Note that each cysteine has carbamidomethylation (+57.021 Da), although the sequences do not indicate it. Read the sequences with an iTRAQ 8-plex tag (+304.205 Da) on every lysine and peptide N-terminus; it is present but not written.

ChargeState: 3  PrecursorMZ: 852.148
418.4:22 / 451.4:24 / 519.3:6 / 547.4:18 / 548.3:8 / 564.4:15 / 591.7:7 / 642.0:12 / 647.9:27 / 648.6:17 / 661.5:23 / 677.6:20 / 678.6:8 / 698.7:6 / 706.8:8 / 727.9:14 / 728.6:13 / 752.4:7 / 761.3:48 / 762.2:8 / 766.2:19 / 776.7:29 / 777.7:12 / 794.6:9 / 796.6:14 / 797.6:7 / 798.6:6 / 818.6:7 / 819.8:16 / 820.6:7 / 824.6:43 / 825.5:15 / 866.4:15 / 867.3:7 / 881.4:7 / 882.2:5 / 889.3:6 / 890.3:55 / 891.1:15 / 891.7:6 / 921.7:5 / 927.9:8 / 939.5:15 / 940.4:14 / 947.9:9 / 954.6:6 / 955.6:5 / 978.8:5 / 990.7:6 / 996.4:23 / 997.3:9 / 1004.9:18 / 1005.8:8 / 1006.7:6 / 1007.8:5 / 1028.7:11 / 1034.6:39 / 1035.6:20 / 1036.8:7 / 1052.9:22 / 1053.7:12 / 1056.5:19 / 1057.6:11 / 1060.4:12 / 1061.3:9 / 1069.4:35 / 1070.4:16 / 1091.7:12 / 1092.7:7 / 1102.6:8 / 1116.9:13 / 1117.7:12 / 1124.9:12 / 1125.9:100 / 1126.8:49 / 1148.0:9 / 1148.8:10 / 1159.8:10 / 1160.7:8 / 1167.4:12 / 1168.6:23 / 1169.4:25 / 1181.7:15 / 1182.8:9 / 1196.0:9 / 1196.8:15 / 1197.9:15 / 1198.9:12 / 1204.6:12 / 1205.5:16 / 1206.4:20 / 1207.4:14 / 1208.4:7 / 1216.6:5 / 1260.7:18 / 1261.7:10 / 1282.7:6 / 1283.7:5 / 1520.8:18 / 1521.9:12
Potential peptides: unknown

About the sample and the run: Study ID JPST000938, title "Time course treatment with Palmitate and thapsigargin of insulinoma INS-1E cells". Taxon: Rattus rattus. Experimental condition: material: INS-1E insulinoma cells; strain: INS-1E. Digestion: trypsin. Mass spectrometer: LTQ Orbitrap Velos. Fragmentation method: CID. Fragments were measured at unit resolution, so match them within 0.5 m/z.